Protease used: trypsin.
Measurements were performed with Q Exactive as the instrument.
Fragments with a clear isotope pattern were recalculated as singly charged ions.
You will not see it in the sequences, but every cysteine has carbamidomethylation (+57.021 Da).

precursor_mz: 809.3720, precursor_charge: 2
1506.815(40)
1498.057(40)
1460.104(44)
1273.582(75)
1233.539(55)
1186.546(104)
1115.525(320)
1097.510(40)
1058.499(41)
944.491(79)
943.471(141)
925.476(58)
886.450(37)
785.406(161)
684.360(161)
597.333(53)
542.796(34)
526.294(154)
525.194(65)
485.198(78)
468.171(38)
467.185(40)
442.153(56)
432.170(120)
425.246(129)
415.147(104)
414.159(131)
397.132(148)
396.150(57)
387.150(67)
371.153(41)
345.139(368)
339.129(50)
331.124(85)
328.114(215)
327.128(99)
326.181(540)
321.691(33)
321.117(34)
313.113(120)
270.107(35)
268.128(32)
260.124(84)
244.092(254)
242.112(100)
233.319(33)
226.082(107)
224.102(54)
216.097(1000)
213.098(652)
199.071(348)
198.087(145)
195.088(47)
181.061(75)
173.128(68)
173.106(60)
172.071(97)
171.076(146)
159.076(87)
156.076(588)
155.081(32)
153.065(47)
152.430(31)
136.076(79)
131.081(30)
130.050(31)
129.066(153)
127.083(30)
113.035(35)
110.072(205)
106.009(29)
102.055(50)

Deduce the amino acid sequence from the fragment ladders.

The 2+ precursor ion, m/z 809.3720, has neutral mass 1616.729 Da.

Reading the y ions from the C-terminus, with water plus a proton (19.018) as the start:
y1 156.076: +137.058 = H
y2 213.098: +57.022 = G
y3 326.181: +113.083 = L/I
y4 425.246: +99.065 = V
y5 526.294: +101.048 = T
y6 597.333: +71.039 = A
y7 684.360: +87.027 = S
y8 785.406: +101.046 = T
y9 886.450: +101.044 = T
y10 943.471: +57.021 = G
y11 1058.499: +115.028 = D
y12 1115.525: +57.026 = G
y13 1186.546: +71.021 = A
y14 1273.582: +87.036 = S
Taking the last y ion from MH+ leaves 344.15 = a gap that this step does not resolve

Reading from the N-terminal end, the b series starts at a proton (1.007):
b2 216.097: +215.090 = tentatively N + T, or Q + S, order unknown
b3 345.139: +129.042 = E
b4 432.170: +87.031 = S

Together the steps give [215.090 Da]ESAGDGTTSATVLGH, with each open stretch written as its mass. Each L may be isoleucine.

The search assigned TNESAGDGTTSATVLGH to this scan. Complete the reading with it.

TN accounts for the 215.090 gap (calc. 215.091).
The peptide's calculated mass is 1616.728 Da.

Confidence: secure
Marked peaks:
immonium E 102.06
immonium H 110.07
int AG 129.07
int SA-CO 131.08
y(1) 156.08
int SA 159.08
y(2)-H2O 195.09
b(2)-H2O 198.09
b(2)-NH3 199.07
y(2) 213.10
b(2) 216.10
int NE-H2O 226.08
int GTT-H2O 242.11
int NE 244.09
int GTT 260.12
int NES-H2O 313.11
y(3) 326.18
b(3)-H2O 327.13
b(3)-NH3 328.11
int NES 331.12
b(3) 345.14
b(4)-H2O 414.16
b(4)-NH3 415.15
y(4) 425.25
b(4) 432.17
b(5)-H2O 485.20
y(5) 526.29
y(6) 597.33
y(7) 684.36
y(8) 785.41
y(9) 886.45
y(10)-H2O 925.48
y(10) 943.47
y(11) 1058.50
y(12)-H2O 1097.51
y(12) 1115.53
y(13) 1186.55
y(14) 1273.58